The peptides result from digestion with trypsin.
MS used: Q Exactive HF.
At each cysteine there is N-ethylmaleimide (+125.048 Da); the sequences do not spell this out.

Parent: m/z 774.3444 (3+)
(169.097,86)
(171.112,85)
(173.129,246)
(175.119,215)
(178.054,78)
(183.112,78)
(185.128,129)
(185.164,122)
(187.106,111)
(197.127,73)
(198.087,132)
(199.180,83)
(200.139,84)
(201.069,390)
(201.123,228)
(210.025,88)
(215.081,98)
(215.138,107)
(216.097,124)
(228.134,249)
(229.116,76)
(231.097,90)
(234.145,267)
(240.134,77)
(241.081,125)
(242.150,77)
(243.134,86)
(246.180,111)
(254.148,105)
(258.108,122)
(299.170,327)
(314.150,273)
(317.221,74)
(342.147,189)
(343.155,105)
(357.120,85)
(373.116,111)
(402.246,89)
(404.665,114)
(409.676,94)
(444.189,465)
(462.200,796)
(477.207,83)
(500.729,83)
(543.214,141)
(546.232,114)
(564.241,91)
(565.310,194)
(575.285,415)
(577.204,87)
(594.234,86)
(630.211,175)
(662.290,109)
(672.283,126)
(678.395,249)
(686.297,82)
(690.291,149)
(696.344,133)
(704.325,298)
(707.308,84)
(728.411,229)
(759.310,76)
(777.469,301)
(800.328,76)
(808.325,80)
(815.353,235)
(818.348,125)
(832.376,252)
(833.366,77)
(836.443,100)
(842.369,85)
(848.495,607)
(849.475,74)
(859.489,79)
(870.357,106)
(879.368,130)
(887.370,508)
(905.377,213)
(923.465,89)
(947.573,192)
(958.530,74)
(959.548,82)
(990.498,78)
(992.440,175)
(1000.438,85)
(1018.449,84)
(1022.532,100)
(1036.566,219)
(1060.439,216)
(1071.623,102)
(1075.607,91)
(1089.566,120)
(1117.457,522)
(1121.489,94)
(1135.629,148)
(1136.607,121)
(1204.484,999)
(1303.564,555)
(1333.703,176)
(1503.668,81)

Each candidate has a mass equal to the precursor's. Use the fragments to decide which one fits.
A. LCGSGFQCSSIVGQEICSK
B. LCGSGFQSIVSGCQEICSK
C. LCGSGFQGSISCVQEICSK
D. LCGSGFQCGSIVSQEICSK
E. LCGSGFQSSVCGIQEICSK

B = LCGSGFQSIVSGCQEICSK.

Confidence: 0.99
Annotated peaks: 234.145 -> y2 +SK | 462.200 -> y3 +C | 575.285 -> y4 +I | 704.325 -> y5 +E | 832.376 -> y6 +Q | 1060.439 -> y7 +C | 1117.457 -> y8 +G | 1204.484 -> y9 +S | 1303.564 -> y10 +V | 1503.668 -> y12 +SI | 342.147 -> b2 +LC | 543.214 -> b5 +GSG | 690.291 -> b6 +F | 818.348 -> b7 +Q | 905.377 -> b8 +S | 1018.449 -> b9 +I | 444.189 -> y3-H2O | 815.353 -> y6-NH3 | 594.234 -> y9-NH3²⁺ | 672.283 -> b6-H2O | 800.328 -> b7-H2O | 887.370 -> b8-H2O | 1000.438 -> b9-H2O | 314.150 -> a2 | 662.290 -> a6 | 169.097 -> int(VS-H2O) | 173.129 -> int(SI-CO) | 183.112 -> int(SI-H2O) | 187.106 -> int(VS) | 198.087 -> int(QS-H2O) | 201.123 -> int(SI) | 215.138 -> int(EI-CO) | 216.097 -> int(QS) | 243.134 -> int(EI) | 258.108 -> int(QE) | 357.120 -> int(CQ) | 373.116 -> int(CGS)